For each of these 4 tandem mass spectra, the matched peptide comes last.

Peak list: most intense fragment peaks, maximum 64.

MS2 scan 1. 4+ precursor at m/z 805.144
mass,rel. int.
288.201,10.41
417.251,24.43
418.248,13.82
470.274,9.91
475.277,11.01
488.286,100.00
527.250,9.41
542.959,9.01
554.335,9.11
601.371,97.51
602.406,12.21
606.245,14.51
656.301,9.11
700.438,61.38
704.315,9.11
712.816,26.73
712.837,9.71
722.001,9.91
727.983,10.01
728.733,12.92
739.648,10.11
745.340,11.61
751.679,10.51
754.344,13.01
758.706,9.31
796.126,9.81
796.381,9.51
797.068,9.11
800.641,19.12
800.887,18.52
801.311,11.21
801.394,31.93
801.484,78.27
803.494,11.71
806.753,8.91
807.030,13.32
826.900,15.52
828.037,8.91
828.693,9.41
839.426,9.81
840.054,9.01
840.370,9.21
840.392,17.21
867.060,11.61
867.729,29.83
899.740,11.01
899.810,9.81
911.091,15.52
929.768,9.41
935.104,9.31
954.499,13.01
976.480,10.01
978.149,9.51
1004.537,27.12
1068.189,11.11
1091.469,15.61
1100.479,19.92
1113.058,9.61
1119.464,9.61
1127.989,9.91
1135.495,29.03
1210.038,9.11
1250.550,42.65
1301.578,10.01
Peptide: QYTVHGDC[Carbamidomethyl]SYVLTKPC[Carbamidomethyl]DSSAFTVLAELR, strong
Species: Homo sapiens
Ion assignments:
288.20 → y2 +LR
417.25 → y3 +E
488.29 → y4 +A
601.37 → y5 +L
700.44 → y6 +V
801.48 → y7 +T
954.50 → y17^2
606.25 → b10^2
826.90 → b14^2
1135.50 → b20^2
840.05 → b22^3 +FT
470.27 → y4-H2O
754.34 → b13-NH3^2
1091.47 → b19-NH3^2
1250.55 → b22-H2O^2
800.64 → precursor-H2O^4
800.89 → precursor-NH3^4
840.39 → b22^3 isotope

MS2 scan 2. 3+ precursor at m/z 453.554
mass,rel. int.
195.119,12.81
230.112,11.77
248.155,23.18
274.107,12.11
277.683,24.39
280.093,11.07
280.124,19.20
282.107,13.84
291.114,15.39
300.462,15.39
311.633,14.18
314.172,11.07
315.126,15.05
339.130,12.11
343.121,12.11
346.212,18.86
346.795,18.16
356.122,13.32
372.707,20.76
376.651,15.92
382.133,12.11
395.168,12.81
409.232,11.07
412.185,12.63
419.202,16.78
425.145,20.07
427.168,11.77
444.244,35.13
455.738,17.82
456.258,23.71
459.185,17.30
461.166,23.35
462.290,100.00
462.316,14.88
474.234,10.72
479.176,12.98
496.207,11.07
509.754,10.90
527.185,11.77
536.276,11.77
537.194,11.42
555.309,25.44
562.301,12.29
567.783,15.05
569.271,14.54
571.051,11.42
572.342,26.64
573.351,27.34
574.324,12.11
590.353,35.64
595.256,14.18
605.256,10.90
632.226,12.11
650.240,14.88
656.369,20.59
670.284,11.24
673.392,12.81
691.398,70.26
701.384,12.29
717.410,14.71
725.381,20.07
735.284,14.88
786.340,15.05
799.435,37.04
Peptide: YSGSEGSTQTLTK, strong
Species: Homo sapiens
Ion assignments:
462.29 → y4
590.35 → y5 +Q
691.40 → y6 +T
572.34 → y5-H2O
673.39 → y6-H2O
409.23 → y8-H2O^2
474.23 → y9-NH3^2
650.24 → b7-H2O
280.12 → a3
444.24 → internal-TQTL

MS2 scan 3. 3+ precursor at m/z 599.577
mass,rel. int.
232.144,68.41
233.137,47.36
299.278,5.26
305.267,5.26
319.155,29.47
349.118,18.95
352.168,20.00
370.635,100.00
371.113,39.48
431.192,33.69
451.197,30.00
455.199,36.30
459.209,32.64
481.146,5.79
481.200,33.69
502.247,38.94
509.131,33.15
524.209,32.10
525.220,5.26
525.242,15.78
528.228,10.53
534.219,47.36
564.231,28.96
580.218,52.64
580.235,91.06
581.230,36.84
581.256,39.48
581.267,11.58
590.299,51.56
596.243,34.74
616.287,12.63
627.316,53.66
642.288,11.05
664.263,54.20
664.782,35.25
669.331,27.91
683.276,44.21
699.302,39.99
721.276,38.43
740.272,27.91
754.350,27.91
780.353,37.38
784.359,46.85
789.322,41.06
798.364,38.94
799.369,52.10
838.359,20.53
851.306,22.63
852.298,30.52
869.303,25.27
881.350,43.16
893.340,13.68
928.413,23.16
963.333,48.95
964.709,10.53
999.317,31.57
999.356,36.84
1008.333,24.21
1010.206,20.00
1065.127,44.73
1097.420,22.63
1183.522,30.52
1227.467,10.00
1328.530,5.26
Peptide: AFSYTEVEEC[Carbamidomethyl]GC[Carbamidomethyl]MGR picked at isotope +1, strong
Ion assignments:
232.14 → y2 +GR
580.24 → y5 +GC[Carbamidomethyl]M
740.27 → y6 +C[Carbamidomethyl]
370.64 → y6^2
869.30 → y7 +E
1097.42 → y9 +VE
664.26 → y11^2 +TE
699.30 → b6
798.36 → b7 +V
851.31 → y7-H2O
451.20 → b4-H2O
780.35 → b7-H2O
459.21 → internal-TEVE
509.13 → internal-C[Carbamidomethyl]GC[Carbamidomethyl]M
799.37 → b7 isotope

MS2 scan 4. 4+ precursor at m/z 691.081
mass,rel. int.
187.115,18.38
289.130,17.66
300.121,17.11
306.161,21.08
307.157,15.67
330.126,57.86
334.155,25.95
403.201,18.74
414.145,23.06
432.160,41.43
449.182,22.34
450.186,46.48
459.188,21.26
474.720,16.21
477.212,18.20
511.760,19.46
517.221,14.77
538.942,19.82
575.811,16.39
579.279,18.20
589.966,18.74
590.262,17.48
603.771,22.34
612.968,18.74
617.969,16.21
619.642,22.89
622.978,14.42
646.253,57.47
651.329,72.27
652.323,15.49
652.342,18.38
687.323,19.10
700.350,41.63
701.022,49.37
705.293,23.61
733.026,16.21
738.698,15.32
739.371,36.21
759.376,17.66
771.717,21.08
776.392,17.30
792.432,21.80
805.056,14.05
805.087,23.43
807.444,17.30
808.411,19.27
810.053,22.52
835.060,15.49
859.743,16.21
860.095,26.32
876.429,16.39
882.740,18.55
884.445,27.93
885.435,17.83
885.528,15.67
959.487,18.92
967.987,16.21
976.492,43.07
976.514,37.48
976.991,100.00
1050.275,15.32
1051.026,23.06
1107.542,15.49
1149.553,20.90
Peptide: WFDVDFPSPGPHGGDKETYNNIIR, strong
Species: Homo sapiens
Ion assignments:
792.43 → y6
511.76 → y8^2 +ET
575.81 → y9^2 +K
884.45 → y16^2
589.97 → y16^3
976.49 → y18^2 +PS
651.33 → y18^3
700.35 → y19^3 +F
1107.54 → y20^2 +D
738.70 → y20^3
771.72 → y21^3 +V
810.05 → y22^3 +D
334.16 → b2 +WF
449.18 → b3 +D
967.99 → y18-NH3^2
306.16 → a2

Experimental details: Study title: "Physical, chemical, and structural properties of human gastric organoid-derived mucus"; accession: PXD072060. Species listed for the study: Homo sapiens and Sus scrofa domesticus. Peptides were produced with trypsin as the protease. Instrument of acquisition: Bruker Daltonics timsTOF series.